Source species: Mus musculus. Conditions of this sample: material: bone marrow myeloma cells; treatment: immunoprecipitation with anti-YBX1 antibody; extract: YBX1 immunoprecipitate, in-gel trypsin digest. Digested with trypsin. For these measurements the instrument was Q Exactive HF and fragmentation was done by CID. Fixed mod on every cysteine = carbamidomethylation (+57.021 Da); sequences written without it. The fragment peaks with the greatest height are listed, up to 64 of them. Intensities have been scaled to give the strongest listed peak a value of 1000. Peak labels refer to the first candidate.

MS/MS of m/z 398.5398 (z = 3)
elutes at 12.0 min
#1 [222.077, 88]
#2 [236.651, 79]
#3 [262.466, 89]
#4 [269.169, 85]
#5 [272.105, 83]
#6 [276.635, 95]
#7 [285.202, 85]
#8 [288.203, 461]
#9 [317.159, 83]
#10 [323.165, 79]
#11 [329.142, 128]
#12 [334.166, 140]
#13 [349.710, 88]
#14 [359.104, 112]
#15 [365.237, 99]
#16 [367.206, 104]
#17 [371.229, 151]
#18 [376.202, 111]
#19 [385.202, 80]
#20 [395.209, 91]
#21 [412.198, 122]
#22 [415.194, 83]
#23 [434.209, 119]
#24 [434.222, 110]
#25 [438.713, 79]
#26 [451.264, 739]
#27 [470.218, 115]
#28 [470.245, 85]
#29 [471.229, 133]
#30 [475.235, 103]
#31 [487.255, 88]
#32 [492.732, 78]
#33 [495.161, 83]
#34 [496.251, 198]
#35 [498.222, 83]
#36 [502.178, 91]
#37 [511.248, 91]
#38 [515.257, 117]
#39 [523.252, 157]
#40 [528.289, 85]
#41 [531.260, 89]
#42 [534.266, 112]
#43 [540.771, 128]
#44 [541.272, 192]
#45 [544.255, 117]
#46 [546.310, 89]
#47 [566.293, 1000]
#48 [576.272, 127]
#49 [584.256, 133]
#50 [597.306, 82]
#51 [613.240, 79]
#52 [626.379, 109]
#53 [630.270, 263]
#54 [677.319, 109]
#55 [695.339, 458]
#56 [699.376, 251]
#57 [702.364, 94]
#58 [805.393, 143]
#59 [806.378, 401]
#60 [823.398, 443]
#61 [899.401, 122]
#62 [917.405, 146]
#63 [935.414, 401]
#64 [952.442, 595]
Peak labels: y2 288.203, y3 451.264, y4 566.293, y5 695.339, y6 823.398, y6²⁺ 412.198, y7 952.442, y8²⁺ 540.771, b3 371.229, y5-H2O 677.319, y6-H2O 805.393, y6-NH3 806.378, y7-NH3 935.414, int(EQED) 502.178
Ranked matches:
- IKEQEDYIR (very high)
Chemical formula: C52H84N14O18
Intensity explained: 49%
Bond coverage: 7 of 8
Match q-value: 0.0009